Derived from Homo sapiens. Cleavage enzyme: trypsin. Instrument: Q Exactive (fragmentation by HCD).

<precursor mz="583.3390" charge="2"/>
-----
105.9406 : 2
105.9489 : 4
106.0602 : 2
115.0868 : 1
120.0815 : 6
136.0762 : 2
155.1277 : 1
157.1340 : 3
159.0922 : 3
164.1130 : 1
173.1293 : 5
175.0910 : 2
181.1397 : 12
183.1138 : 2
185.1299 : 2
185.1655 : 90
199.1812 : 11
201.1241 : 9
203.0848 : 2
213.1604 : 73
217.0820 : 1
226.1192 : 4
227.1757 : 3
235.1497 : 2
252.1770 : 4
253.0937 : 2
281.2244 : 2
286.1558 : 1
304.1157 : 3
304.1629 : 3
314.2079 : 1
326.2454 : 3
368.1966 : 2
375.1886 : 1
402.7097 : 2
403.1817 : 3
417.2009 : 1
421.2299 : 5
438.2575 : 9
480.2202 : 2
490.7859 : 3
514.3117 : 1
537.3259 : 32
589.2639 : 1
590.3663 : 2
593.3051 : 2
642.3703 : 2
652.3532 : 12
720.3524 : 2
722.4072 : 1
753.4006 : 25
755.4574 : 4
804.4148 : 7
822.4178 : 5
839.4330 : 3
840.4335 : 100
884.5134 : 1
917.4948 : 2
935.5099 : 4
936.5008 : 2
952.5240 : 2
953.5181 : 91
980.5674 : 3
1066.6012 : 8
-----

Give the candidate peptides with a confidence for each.
VLISTDVWAR[+6.0201]
Estimated confidence: 0.99

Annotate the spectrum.
W immonium	159.0922
y1-NH3	164.1130
int(IS-CO)	173.1293
y1	181.1397
int(IS-H2O)	183.1138
a2	185.1655
int(LI-CO)	199.1812
int(IS)	201.1241
b2	213.1604
int(TD)	217.0820
int(LI)	227.1757
y2-NH3	235.1497
y2	252.1770
int(VW)	286.1558
int(STD)	304.1157
int(LIS)	314.2079
b3	326.2454
y6-H2O(2+)	368.1966
int(STDV)	403.1817
int(ISTD)	417.2009
y3-NH3	421.2299
y3	438.2575
y4	537.3259
y5	652.3532
y6	753.4006
y7-H2O	822.4178
y7	840.4335
y8-H2O	935.5099
y8	953.5181
y9	1066.6012